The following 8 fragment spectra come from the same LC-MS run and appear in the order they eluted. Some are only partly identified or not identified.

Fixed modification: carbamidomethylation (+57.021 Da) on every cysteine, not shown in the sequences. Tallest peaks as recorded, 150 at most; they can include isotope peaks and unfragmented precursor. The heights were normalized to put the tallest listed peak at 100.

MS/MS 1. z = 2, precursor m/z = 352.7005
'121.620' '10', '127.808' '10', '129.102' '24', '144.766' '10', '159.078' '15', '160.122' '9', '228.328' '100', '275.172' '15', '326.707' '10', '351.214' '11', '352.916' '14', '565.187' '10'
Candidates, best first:
1) TGTVAAGK (prob. 40%)
What each peak is:
275.172  y3+
159.078  b2+
129.102  y1-H2O+

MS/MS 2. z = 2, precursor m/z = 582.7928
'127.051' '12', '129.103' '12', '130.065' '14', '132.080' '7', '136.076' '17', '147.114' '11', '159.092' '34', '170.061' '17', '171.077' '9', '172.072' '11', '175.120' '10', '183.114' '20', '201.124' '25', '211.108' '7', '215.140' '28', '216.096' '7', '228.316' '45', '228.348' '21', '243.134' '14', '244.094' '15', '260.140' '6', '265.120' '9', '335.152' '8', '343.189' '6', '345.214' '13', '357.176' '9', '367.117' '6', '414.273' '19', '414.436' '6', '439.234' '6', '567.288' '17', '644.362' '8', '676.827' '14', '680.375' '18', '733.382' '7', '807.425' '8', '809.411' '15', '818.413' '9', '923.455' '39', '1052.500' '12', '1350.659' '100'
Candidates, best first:
1) EVEYTEPAVK (prob. 90%)
What each peak is:
147.114  y1+
414.273  y4+
644.362  y6+
807.425  y7+
129.103  y1-H2O+
211.108  b2-H2O+
201.124  a2+
136.076  imm Y

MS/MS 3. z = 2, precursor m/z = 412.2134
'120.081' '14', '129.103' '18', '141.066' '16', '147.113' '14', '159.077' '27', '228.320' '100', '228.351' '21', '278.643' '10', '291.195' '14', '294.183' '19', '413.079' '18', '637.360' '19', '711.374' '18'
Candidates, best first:
1) GEETLFK (prob. 70%)
What each peak is:
147.113  y1+
294.183  y2+
637.360  y5+
129.103  y1-H2O+
159.077  a2+
120.081  imm F

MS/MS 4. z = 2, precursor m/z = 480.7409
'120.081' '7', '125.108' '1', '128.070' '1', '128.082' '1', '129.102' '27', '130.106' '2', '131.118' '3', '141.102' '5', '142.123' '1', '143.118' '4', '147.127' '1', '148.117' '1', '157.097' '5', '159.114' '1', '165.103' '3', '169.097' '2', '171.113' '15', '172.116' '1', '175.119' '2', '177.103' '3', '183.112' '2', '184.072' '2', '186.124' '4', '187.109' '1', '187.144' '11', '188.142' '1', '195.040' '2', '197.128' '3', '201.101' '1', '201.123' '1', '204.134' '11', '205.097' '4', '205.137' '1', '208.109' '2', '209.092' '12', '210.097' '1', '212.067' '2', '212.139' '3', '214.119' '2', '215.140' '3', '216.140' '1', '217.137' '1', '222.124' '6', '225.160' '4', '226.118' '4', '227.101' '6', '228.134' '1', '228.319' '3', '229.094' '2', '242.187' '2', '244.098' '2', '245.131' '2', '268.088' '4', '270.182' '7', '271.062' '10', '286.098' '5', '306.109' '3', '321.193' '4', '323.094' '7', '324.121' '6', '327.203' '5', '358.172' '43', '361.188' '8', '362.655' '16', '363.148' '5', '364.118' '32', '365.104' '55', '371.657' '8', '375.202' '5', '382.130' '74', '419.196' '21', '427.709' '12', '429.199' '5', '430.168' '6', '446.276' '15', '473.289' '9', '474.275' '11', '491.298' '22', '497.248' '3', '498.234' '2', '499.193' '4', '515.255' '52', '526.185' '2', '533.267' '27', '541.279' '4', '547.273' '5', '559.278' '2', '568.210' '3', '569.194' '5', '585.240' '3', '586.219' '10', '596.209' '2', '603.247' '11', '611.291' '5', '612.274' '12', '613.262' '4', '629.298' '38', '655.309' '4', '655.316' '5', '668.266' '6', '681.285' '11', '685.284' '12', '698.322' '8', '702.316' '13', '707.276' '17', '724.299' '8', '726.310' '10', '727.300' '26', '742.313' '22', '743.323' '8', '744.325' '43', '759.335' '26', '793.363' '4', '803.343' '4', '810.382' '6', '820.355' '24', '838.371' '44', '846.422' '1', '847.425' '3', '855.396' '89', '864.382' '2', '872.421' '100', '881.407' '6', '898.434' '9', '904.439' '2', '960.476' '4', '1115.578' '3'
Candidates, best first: unassigned

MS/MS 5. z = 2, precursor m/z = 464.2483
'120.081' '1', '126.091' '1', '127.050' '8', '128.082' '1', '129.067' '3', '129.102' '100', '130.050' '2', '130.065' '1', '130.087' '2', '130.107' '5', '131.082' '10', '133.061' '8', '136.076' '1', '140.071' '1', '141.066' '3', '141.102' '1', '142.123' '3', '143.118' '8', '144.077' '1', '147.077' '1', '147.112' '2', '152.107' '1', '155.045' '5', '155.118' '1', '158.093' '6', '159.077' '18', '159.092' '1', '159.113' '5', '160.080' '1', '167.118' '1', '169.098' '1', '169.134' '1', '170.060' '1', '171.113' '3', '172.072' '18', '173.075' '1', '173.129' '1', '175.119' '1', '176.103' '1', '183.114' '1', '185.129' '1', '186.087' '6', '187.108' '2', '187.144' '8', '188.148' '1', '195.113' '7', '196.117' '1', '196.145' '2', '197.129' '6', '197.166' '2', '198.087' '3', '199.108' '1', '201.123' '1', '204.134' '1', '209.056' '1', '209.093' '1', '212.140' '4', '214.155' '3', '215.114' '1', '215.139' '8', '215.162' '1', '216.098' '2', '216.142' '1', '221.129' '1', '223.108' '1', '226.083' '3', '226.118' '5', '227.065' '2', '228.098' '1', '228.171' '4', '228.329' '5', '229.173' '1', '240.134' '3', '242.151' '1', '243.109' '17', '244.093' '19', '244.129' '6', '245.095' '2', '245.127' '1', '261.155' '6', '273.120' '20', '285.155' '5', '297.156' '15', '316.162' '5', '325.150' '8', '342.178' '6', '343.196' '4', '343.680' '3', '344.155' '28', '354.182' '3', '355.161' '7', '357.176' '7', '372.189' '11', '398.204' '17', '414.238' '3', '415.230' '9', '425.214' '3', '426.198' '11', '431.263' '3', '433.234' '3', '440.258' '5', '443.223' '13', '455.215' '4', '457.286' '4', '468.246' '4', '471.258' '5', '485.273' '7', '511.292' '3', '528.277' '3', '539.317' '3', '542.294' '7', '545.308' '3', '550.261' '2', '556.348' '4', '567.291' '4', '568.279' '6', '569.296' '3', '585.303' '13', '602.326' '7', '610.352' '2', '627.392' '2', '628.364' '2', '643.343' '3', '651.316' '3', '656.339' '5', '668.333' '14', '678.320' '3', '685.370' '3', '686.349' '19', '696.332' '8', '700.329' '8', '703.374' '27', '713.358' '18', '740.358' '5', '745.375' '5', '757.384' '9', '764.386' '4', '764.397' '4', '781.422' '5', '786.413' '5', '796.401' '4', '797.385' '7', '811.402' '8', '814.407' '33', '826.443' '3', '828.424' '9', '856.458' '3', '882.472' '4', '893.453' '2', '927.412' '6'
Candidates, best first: unknown

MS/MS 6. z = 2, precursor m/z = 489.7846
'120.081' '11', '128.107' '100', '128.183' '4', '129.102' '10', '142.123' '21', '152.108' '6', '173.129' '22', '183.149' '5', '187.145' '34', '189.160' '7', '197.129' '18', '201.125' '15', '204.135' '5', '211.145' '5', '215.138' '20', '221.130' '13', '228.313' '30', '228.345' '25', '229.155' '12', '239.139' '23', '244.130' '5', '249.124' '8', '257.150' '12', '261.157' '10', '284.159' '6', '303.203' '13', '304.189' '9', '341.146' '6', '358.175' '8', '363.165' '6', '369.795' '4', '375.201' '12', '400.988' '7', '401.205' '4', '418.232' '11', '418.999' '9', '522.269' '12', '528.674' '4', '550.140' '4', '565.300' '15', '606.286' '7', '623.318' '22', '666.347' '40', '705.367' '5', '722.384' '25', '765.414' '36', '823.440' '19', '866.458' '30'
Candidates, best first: no peptide assigned

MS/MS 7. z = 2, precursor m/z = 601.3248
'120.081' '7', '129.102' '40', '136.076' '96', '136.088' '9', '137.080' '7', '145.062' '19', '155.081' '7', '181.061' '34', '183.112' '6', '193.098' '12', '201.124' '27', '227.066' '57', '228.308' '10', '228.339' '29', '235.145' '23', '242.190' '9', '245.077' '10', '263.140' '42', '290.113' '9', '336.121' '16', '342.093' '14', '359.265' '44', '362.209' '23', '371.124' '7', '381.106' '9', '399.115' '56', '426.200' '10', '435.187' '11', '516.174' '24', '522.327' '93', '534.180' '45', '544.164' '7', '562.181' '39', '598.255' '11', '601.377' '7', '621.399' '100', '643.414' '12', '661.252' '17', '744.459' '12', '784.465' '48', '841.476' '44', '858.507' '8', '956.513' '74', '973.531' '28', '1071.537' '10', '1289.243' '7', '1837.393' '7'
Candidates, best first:
1) EVDNTIEILR (prob. 90%)
What each peak is:
643.414  y5+
744.459  y6+
858.507  y7+
973.531  y8+
841.476  y7-NH3+
956.513  y8-NH3+
201.124  a2+

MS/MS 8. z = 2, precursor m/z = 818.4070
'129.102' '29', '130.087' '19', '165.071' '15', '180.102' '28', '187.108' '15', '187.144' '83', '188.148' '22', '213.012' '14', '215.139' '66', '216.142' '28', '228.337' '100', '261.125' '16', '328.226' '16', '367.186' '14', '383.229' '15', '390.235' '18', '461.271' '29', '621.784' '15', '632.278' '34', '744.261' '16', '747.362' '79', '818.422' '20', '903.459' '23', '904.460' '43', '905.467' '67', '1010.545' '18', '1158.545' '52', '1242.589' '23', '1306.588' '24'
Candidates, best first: unidentified

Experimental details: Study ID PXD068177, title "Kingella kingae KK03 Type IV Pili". The sample derives from Kingella kingae PYKK081. The digesting enzyme was trypsin. Spectra were acquired on Orbitrap Exploris 480.